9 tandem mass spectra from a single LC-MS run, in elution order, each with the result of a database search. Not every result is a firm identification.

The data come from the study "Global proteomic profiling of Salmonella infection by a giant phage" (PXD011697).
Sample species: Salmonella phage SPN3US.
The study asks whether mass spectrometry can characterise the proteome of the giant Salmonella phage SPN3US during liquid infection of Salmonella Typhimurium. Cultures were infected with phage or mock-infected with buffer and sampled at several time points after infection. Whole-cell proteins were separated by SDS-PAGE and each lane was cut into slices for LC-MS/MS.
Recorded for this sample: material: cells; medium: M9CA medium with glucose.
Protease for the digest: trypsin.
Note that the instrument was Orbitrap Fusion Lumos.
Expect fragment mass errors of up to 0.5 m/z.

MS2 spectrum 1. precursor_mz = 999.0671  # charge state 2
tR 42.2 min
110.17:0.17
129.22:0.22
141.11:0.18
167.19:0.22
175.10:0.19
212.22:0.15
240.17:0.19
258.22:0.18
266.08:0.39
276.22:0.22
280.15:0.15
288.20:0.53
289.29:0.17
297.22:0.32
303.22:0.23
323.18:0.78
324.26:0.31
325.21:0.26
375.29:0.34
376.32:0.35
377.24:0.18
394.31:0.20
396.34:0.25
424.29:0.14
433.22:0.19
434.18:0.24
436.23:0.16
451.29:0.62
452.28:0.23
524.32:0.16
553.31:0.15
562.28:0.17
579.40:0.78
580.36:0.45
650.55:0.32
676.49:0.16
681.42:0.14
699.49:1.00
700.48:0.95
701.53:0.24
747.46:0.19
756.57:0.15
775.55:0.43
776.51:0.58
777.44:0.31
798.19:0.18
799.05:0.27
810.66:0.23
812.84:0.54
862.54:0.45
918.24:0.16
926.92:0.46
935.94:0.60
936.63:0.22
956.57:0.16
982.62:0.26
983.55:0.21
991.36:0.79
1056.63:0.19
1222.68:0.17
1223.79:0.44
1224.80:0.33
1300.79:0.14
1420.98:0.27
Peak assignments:
y7	699.49
b2	323.18
b4	579.40
b3	451.29
b6	775.55
y3	375.29
b3-NH3	434.18
b3 13C	452.28
y1-H2O	129.22
y2	276.22
a6	747.46
b3-H2O	433.22
b9	1056.63
y2-H2O	258.22
b4-NH3	562.28
y12	1222.68
b5	676.49
y7-H2O	681.42
Match: KH[+57.0215]QKPVPALNQPGGIVEK
Estimated confidence: 0.30
Runners-up: KHQK[+57.0215]PVPALNQPGGIVEK (0.25); K[+57.0215]HQKPVPALNQPGGIVEK (0.15); anything else (0.30)
The fragments leave the site open.

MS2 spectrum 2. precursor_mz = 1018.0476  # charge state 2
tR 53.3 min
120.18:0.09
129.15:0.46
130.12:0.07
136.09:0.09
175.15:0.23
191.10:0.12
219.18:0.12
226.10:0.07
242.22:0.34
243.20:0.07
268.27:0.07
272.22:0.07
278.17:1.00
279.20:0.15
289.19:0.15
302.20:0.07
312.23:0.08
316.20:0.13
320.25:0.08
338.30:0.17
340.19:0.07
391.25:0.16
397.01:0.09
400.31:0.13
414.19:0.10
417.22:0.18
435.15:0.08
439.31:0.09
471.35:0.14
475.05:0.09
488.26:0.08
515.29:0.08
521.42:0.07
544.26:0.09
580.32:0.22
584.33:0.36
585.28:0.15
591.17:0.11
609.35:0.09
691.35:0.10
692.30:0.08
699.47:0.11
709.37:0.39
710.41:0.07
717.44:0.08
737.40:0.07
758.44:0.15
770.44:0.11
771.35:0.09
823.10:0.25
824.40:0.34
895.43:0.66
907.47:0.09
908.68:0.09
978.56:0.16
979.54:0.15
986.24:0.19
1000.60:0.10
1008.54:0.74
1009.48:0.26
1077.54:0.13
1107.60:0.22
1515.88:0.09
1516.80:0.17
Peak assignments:
b2	278.17
precursor-H2O²⁺	1008.54
y5	584.33
y1	175.15
b3	391.25
y9	978.56
y5 13C	585.28
y14²⁺	758.44
y4	471.35
y10	1077.54
y3	400.31
y6	699.47
y7	770.44
y14	1515.88
y8	907.47
Match: YNIKPQNVVAHADIAPQR isolated at M+1
Estimated confidence: 0.95
Runners-up: n/a

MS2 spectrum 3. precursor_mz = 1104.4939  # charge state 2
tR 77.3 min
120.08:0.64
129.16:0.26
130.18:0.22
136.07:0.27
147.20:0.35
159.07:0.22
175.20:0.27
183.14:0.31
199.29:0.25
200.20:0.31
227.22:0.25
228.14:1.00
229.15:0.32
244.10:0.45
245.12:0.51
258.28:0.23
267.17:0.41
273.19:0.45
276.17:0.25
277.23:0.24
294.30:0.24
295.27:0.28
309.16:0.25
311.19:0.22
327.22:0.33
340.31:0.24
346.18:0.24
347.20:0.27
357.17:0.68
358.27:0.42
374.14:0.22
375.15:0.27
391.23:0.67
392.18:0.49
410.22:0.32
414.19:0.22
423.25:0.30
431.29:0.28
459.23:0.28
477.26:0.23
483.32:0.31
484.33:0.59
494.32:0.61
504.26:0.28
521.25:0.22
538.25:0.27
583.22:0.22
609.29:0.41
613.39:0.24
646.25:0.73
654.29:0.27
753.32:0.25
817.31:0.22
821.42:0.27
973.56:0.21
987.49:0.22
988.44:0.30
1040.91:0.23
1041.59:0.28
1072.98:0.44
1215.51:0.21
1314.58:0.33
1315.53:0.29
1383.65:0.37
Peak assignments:
b2	228.14
b3	357.17
imm F	120.08
y4	494.32
y5	609.29
y1	147.20
y11	1314.58
a2	200.20
y3	423.25
y8	988.44
y11 13C	1315.53
b4	504.26
imm Y	136.07
y1-H2O	129.16
y2	276.17
b3-NH3	340.31
y4-NH3	477.26
b8-H2O	973.56
Match: INEFFDQPTQSYQ[+0.9840]DAFEK
Estimated confidence: 0.65
Runners-up: INEFFDQPTQ[+0.9840]SYQDAFEK (0.25)
The fragments leave the site open.

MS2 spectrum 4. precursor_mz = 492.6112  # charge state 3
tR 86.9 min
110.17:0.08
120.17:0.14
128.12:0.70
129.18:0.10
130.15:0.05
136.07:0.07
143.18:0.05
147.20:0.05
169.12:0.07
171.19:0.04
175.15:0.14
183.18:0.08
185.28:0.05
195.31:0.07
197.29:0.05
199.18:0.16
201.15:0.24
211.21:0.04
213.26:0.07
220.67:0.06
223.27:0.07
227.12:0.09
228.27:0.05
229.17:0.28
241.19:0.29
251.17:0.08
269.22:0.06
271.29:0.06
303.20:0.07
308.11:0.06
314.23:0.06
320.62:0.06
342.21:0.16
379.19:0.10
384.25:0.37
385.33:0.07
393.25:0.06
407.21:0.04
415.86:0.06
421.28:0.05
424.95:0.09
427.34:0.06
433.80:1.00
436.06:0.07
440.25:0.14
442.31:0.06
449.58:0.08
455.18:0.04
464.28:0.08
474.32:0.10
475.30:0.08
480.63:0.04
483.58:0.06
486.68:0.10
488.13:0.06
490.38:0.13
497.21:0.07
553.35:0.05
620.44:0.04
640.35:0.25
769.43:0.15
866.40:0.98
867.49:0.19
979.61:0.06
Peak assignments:
y7²⁺	433.80
y7	866.40
a1	128.12
b3	384.25
a2	241.19
y5	640.35
y7 13C	867.49
y6	769.43
y3	440.25
y1	175.15
y8²⁺	490.38
precursor-H2O³⁺	486.68
y7-H2O²⁺	424.95
imm H	110.17
b2-H2O	251.17
y2	303.20
y8	979.61
b2	269.22
y3²⁺	220.67
y4	553.35
Match: [+42.0106]-ILDIIPESLHQR
Estimated confidence: 0.85
Runners-up: anything else (0.15)

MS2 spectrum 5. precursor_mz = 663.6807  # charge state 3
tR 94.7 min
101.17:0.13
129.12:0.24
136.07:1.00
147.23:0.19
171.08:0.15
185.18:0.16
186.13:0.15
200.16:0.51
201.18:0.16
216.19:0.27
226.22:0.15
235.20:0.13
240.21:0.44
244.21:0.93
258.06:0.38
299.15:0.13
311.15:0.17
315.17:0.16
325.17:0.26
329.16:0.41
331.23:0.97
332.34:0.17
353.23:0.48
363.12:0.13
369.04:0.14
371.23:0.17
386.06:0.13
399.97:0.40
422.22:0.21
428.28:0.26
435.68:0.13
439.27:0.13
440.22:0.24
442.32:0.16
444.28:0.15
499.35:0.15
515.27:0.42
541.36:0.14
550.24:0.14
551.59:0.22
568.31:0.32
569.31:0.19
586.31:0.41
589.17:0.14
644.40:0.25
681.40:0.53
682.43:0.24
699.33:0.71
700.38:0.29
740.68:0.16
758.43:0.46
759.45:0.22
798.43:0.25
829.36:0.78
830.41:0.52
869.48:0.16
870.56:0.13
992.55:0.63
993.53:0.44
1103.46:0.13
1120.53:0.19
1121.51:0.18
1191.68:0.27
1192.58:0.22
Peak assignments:
imm Y	136.07
y3	331.23
y2	244.21
y8	829.36
b6	699.33
y9	992.55
b6-H2O	681.40
y8 13C	830.41
b3-H2O	353.23
y7	758.43
y9 13C	993.53
y5	515.27
b5	586.31
b2	258.06
b5-H2O	568.31
b6 13C	700.38
y11	1191.68
y6	644.40
b7	798.43
b6-H2O 13C	682.43
y1-H2O	129.12
b4-H2O	440.22
y7 13C	759.45
y11 13C	1192.58
y1	147.23
y10	1120.53
b3	371.23
b8	869.48
y2-H2O	226.22
y4	444.28
b9²⁺	499.35
Match: EQISQLVAQYANEALSPK
Estimated confidence: 0.99
Runners-up: n/a

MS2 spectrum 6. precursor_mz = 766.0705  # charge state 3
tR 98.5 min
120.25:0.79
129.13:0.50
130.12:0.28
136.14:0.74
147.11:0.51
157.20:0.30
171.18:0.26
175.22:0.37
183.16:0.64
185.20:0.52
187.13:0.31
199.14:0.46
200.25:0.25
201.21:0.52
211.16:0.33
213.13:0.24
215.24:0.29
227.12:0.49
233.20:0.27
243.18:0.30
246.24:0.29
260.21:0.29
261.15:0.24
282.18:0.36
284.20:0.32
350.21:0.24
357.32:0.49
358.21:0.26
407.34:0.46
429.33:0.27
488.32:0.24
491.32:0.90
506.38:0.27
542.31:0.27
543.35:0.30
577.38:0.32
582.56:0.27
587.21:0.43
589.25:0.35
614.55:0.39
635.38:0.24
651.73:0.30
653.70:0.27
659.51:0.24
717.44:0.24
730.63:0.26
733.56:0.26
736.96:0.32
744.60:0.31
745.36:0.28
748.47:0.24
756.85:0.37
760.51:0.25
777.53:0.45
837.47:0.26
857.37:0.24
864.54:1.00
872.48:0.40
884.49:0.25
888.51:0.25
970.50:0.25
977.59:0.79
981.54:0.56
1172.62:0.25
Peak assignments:
y8	864.54
y9	977.59
imm F	120.25
y1	147.11
y1-H2O	129.13
y3	407.34
y7	777.53
b10²⁺	587.21
b4	589.25
y5	577.38
y2	260.21
y4	506.38
b7²⁺	429.33
b13²⁺ or y7-NH3	760.51
b8	970.50
b10	1172.62
y4-H2O	488.32
b7	857.37
Match: W[+31.9898]LTRPNGLSDM[+15.9949]ISSLAVFLK
Estimated confidence: 0.70
Runners-up: anything else (0.30)

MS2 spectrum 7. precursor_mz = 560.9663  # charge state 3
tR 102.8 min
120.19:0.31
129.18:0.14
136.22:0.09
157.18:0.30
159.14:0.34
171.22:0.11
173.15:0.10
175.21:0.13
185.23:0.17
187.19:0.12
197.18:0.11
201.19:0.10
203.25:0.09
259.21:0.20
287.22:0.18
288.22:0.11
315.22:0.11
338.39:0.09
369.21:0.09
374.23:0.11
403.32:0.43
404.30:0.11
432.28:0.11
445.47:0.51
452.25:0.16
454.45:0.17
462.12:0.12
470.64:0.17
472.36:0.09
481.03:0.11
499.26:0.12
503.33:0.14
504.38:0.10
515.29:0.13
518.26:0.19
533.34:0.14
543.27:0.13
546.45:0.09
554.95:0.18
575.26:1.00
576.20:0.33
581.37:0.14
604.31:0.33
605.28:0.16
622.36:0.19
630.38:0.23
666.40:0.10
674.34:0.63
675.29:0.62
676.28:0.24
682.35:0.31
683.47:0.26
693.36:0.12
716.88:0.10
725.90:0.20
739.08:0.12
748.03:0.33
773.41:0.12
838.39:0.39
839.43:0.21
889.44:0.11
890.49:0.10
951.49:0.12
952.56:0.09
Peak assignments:
y12²⁺	674.34
b8-H2O²⁺	445.47
y3²⁺	159.14
b12²⁺	682.35
imm F	120.19
precursor-H2O³⁺	554.95
b8²⁺	454.45
y1-H2O	129.18
y9²⁺	503.33
y10²⁺	581.37
b4	462.12
y7	773.41
b6²⁺	338.39
Match: EFGQGRMTLTEIVAK isolated at M+1
Estimated confidence: 0.85
Runners-up: anything else (0.15)

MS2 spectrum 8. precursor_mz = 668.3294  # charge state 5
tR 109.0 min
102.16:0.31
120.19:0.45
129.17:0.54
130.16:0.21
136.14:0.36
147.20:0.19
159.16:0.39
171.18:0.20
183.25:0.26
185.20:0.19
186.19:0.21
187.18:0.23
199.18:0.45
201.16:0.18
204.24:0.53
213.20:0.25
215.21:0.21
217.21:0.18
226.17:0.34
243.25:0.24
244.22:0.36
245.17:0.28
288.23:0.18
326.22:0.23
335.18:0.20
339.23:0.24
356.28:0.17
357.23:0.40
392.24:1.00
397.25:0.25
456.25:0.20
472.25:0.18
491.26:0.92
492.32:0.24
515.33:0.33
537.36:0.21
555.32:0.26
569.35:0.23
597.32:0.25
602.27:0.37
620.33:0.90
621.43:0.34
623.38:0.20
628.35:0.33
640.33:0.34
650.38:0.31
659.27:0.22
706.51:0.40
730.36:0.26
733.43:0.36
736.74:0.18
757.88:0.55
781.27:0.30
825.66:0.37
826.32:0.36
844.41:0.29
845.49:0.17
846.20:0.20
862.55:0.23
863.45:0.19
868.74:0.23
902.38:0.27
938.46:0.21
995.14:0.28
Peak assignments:
y4	392.24
y5	491.26
y6	620.33
y1-H2O	129.17
y2	204.24
b19³⁺	706.51
b3	357.23
imm W	159.16
b2	244.22
y7	733.43
y6 13C	621.43
b2-H2O	226.17
b6	628.35
b5	515.33
b8	844.41
b18²⁺	995.14
b20³⁺	730.36
b3-H2O	339.23
y5 13C	492.32
y2-NH3	187.18
y8	862.55
b12²⁺	659.27
b17²⁺	938.46
y2-H2O	186.19
y3	335.18
y1	147.20
Match: DKLSAITDWSAENVHHAIQATADELEVGMGK isolated at M+1
Estimated confidence: 0.99
Runners-up: n/a

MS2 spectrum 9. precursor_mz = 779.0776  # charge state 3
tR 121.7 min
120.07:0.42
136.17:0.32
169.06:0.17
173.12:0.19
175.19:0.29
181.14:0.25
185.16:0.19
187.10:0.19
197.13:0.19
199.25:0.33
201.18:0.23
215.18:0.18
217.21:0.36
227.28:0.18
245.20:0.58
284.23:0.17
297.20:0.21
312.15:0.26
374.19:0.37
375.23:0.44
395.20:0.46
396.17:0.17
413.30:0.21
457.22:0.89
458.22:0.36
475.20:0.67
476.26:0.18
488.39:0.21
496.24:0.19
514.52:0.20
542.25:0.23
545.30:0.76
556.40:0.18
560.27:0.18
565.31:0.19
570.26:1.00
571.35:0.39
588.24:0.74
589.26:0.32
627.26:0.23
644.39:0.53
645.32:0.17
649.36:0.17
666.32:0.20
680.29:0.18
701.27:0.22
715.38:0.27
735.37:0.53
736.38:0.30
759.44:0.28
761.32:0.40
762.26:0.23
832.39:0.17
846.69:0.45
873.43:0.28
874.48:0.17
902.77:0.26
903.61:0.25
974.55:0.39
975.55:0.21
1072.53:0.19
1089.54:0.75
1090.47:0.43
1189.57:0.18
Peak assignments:
b5-H2O	570.26
b4-H2O	457.22
y5	545.30
y10	1089.54
b5	588.24
b4	475.20
b2	245.20
b6	735.37
y6	644.39
b15²⁺	846.69
y3	375.23
y10 13C	1090.47
imm F	120.07
y9	974.55
b5-H2O 13C	571.35
b3	374.19
b4-H2O 13C	458.22
a2	217.21
b5 13C	589.26
b6 13C	736.38
y1	175.19
y7	759.44
y8	873.43
y4	488.39
y9 13C	975.55
b10-H2O²⁺	565.31
b4 13C	476.26
a5	560.27
b7	832.39
Match: [+26.0157]-FAETLFPTITVDTNDVGITVR
Estimated confidence: 0.85
Runners-up: anything else (0.15)